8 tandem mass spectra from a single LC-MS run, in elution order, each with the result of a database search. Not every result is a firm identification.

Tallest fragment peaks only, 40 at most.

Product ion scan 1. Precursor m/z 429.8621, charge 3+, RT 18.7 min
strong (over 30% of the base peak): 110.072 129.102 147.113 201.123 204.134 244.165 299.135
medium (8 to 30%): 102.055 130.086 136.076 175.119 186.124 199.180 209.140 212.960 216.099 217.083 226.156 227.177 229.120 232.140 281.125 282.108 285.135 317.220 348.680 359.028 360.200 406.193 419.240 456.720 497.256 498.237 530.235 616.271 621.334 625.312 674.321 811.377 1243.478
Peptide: DLM(+15.99)TDAQHQGR
Certainty: 99%
Close rivals: none in contention
Calculated mass: 1286.5673 Da
Precursor mass error: -2.2 ppm
Share of listed intensity explained: 37%
Bond coverage: 9 of 10
Taxon: Bos taurus
Measured neutral mass: 1286.564 Da
Residues the ladder does not order: D1-L2
Peak annotations:
  110.07 H immonium
  175.12 y(1)
  201.12 a(2)
  229.12 b(2)
  232.14 y(2)
  348.68 y(6)^2
  360.20 y(3)
  406.19 y(7)^2
  456.72 y(8)^2
  497.26 y(4)
  498.24 y(9)-CH4SO^2
  530.24 y(9)^2
  625.31 y(5)
  811.38 y(7)

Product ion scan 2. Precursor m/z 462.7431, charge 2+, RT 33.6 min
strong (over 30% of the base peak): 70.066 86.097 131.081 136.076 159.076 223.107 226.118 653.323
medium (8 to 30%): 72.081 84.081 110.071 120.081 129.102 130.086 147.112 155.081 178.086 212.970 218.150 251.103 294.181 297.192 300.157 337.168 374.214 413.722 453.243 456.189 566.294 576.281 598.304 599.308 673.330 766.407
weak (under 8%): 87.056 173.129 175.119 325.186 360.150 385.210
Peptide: SALSSNAFK
Certainty: 99%
Close rivals: none in contention
Calculated mass: 923.4712 Da
Precursor mass error: +0.4 ppm
Share of listed intensity explained: 43%
Bond coverage: 5 of 8
Taxon: Bos taurus
Measured neutral mass: 923.472 Da
Residues the ladder does not order: S1-A2, S5-A7
Peak annotations:
  84.08 K-NH3 immonium
  86.10 L/I immonium
  87.06 N immonium
  120.08 F immonium
  129.10 y(1)-H2O
  130.09 y(1)-NH3
  131.08 a(2)
  147.11 y(1)
  159.08 b(2)
  294.18 y(2)
  360.15 internal SSNA
  566.29 y(5)
  653.32 y(6)
  766.41 y(7)

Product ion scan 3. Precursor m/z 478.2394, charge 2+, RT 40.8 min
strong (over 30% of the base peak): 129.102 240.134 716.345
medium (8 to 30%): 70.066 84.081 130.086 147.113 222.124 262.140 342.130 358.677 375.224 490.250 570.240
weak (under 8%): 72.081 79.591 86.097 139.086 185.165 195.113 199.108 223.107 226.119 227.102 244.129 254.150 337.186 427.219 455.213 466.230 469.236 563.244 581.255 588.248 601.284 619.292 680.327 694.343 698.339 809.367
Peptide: KSDYSLN(+0.98)K
Certainty: 60%
Close rivals: none in contention
Measured neutral mass: 954.464 Da
Peak annotations:
  84.08 K-NH3 immonium
  86.10 L/I immonium
  129.10 y(1)-H2O
  130.09 y(1)-NH3
  147.11 y(1)
  199.11 b(2)-NH3
  244.13 y(2)-H2O
  262.14 y(2)
  375.22 y(3)
  469.24 precursor-H2O^2
  563.24 b(5)-H2O
  581.26 b(5)
  694.34 b(6)
  809.37 b(7)

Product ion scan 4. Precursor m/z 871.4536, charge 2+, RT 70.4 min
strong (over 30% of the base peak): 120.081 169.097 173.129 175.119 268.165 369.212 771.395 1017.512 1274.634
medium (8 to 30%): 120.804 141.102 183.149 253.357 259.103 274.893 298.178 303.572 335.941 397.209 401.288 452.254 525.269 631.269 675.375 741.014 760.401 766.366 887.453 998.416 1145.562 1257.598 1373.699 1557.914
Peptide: SLPAVQ(+0.98)QGSLDEDLIR
Certainty: 85%
Close rivals: SLPAVQQ(+0.98)GSLDEDLIR, probability 15%
Calculated mass: 1740.8894 Da
Precursor mass error: +1.9 ppm
Share of listed intensity explained: 67%
Bond coverage: 8 of 15
Taxon: Bos taurus
Measured neutral mass: 1740.893 Da
Residues the ladder does not order: S1-L2, G8-D13
Peak annotations for the first candidate:
  141.10 internal PA-CO
  169.10 internal PA
  173.13 a(2)
  175.12 y(1)
  268.17 internal PAV
  298.18 b(3)
  369.21 b(4)
  397.21 internal PAVQ(+0.98)
  401.29 y(3)
  525.27 internal PAVQ(+0.98)Q
  771.40 y(14)^2
  1017.51 y(9)
  1145.56 y(10)
  1257.60 y(11)-NH3
  1274.63 y(11)
  1373.70 y(12)

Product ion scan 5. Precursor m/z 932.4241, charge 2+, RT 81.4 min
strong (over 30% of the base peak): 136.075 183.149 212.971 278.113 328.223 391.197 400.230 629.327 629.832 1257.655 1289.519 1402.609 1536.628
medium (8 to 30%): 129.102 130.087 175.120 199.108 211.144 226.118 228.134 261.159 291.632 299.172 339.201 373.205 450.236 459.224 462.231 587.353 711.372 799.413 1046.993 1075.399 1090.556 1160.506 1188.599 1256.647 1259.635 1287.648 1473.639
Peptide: YNLAIEESC(+71.04)TFGDPIV with a sodium ion in place of a proton (+21.982 Da); the site is not settled
Certainty: 40%
Close rivals: none in contention
Measured neutral mass: 1862.834 Da
Peak annotations:
  136.08 Y immonium
  183.15 internal PI-CO
  211.14 internal PI
  228.13 internal NL
  278.11 b(2)
  299.17 internal NLA
  328.22 y(3)
  391.20 b(3)
  462.23 b(4)
  629.33 y(6)-H2O
  1160.51 y(10)
  1289.52 y(11)
  1402.61 y(12)
  1473.64 y(13)
  1536.63 b(13)

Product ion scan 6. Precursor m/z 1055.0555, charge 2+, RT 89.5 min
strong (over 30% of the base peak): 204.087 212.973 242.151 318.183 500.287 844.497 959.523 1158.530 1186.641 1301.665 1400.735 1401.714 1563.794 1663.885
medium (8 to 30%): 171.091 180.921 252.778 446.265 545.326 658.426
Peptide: GFIQVYVDQVDADIVAVTR picked at isotope +1
Certainty: 98%
Close rivals: none in contention
Calculated mass: 2107.0950 Da
Share of listed intensity explained: 60%
Bond coverage: 9 of 18
Taxon: Bos taurus
Measured neutral mass: 2108.096 Da (M+1 peak)
Residues the ladder does not order: G1-I3, Q4-Y6, Q9-V10, A12-D13, A16-R19
Peak annotations:
  242.15 internal IQ
  318.18 b(3)
  446.27 y(4)
  658.43 y(6)
  844.50 y(8)
  959.52 y(9)
  1186.64 y(11)
  1301.67 y(12)
  1400.74 y(13)
  1563.79 b(14)

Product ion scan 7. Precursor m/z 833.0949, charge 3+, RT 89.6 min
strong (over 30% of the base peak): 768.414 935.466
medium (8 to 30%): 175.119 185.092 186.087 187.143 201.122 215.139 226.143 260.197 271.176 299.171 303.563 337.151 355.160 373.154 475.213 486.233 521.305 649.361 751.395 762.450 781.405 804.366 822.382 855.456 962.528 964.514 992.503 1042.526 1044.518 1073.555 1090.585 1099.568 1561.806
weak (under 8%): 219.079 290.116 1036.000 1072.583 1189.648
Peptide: M(+15.99)AATLFGNIPSSTVQEALQNFLK picked at isotope +1
Certainty: 99%
Close rivals: none in contention
Calculated mass: 2495.2730 Da
Share of listed intensity explained: 40%
Bond coverage: 11 of 22
Taxon: Bos taurus
Measured neutral mass: 2496.263 Da (M+1 peak)
Residues the ladder does not order: M1-A2, T4-N8, P10-T13, E16-A17, N20-F21, L22-K23
Peak annotations:
  219.08 b(2)
  260.20 y(2)
  290.12 b(3)
  373.15 b(4)-H2O
  486.23 b(5)-H2O
  521.31 y(4)
  649.36 y(5)
  762.45 y(6)
  781.41 y(14)^2
  804.37 b(8)-H2O
  822.38 b(8)
  935.47 b(9)
  962.53 y(8)
  1072.58 y(9)-H2O
  1073.56 y(9)-NH3
  1090.59 y(9)
  1189.65 y(10)
  1561.81 y(14)

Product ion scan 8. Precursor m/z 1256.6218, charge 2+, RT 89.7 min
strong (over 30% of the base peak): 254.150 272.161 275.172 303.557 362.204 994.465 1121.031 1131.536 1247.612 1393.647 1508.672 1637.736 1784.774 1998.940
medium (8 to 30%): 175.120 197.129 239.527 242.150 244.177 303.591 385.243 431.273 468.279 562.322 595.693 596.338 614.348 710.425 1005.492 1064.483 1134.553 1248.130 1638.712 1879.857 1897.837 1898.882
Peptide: ATVLQTLFEDYVHSSEETVSGAK picked at isotope +1
Certainty: 98%
Close rivals: none in contention
Calculated mass: 2510.2177 Da
Share of listed intensity explained: 65%
Bond coverage: 13 of 22
Taxon: Bos taurus
Measured neutral mass: 2511.229 Da (M+1 peak)
Residues the ladder does not order: A1-V3, Y11-V12, S14-E17, T18-V19, G21-K23
Peak annotations:
  242.15 internal LQ
  254.15 b(3)-H2O
  272.16 b(3)
  275.17 y(3)
  362.20 y(4)
  385.24 b(4)
  562.32 y(6)
  596.34 b(6)-H2O
  614.35 b(6)
  994.47 y(10)
  1131.54 y(11)
  1247.61 precursor-NH3^2
  1393.65 y(13)
  1508.67 y(14)
  1637.74 y(15)
  1784.77 y(16)
  1879.86 y(17)-H2O
  1998.94 y(18)

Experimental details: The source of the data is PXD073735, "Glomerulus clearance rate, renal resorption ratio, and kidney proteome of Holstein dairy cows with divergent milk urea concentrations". The origin of the sample is Bos taurus. Sample details: strain: German Holstein; material: kidney cortex and medulla; medium: total mixed ration, 15% crude protein. The proteins had been digested by trypsin. Measured on Q Exactive HF.